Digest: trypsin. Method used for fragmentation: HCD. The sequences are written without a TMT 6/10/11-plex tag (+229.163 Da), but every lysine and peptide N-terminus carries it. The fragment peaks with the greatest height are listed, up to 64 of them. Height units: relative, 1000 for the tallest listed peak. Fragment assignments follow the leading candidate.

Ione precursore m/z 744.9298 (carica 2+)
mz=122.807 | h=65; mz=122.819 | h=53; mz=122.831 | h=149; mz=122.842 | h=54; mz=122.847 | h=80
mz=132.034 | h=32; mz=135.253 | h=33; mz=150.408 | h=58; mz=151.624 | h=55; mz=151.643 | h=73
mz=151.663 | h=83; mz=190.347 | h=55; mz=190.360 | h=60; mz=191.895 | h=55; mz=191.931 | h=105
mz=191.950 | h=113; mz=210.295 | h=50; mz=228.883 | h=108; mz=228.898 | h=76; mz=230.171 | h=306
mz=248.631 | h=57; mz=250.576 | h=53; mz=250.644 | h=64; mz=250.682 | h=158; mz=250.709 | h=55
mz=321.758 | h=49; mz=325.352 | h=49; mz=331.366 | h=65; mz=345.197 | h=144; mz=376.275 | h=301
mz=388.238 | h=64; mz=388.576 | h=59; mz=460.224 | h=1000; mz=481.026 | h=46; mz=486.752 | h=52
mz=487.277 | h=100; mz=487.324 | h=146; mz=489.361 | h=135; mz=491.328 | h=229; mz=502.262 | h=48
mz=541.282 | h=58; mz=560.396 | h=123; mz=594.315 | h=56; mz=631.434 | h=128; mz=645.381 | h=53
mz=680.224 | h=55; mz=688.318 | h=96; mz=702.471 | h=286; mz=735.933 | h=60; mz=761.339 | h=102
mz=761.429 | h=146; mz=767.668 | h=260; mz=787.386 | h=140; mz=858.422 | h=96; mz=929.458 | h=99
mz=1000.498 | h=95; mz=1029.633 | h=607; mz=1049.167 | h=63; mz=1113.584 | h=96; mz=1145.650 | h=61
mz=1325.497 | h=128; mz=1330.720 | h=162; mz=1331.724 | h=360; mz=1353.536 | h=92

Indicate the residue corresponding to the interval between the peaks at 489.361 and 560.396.
Difference 71.035, in line with alanine (A) (residue mass 71.037).

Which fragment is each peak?
376.28 y1 +K | 489.36 y2 +I | 560.40 y3 +A | 631.43 y4 +A | 702.47 y5 +A | 1029.63 y8 +PMV | 345.20 b1 +D | 460.22 b2 +D | 688.32 b4 +PM | 787.39 b5 +V | 858.42 b6 +A | 929.46 b7 +A | 1000.50 b8 +A | 1113.58 b9 +I | 541.28 int. PMVAAA | 230.17 tag ion

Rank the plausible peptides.
DDPMVAAAIK (confidence 99%)

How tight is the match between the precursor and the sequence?
theoretical_mz=744.9284; error=+1.8 ppm.

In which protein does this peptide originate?
PDZ domain-containing protein (HWN39_01220, A0A7Y7UHK5), residues 448 to 457 (other genes whose proteins hold it: 1).

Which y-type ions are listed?
y1, y2, y3, y4, y5 and y8.